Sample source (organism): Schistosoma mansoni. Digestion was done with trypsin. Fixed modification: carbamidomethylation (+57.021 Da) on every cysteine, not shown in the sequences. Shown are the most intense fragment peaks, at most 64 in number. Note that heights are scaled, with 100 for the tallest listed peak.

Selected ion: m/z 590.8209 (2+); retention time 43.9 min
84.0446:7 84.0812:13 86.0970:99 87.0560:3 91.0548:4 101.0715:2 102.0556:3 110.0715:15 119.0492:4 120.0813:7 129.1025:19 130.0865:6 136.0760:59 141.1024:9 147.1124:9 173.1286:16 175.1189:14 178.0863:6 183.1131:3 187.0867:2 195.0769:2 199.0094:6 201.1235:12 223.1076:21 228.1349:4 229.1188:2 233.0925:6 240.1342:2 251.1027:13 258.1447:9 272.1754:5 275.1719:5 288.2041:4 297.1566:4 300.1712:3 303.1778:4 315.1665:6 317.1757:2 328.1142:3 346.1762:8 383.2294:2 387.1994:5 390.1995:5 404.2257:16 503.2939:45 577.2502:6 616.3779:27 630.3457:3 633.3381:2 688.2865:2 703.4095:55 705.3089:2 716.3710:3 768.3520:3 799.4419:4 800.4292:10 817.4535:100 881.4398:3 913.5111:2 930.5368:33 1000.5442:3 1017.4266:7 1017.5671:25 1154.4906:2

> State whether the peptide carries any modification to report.
No, nothing to report.

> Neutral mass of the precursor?
Taking the proton mass 1.00728 off the m/z and then multiplying by 2 gives 1179.627 Da.

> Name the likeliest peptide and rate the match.
YSINSIVTQR
Confidence: 0.99

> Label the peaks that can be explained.
y7 at 817.4535 | L/I immonium at 86.0970 | Y immonium at 136.0760 | y6 at 703.4095 | y4 at 503.2939 | y8 at 930.5368 | y5 at 616.3779 | y9 at 1017.5671 | a2 at 223.1076 | y3 at 404.2257 | SI-CO internal at 173.1286 | y1 at 175.1189 | b2 at 251.1027 | SI internal at 201.1235 | y7-NH3 at 800.4292 | b3-H2O at 346.1762 | Q-NH3 immonium at 84.0446 | b2-H2O at 233.0925 | SIN internal at 315.1665 | y3-NH3 at 387.1994 | y7-H2O at 799.4419 | SIN-H2O internal at 297.1566 | IN internal at 228.1349 | y2 at 303.1778 | y9-NH3 at 1000.5442 | SI-H2O internal at 183.1131 | N immonium at 87.0560 | Q immonium at 101.0715 | y8-NH3 at 913.5111

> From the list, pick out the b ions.
b2.

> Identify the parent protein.
TROVE domain-containing protein (A0A5K4ETH8), residues 2901 to 2910 (not unique: other genes encoding it, 1).

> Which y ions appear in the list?
y1, y2, y3, y4, y5, y6, y7, y8 and y9.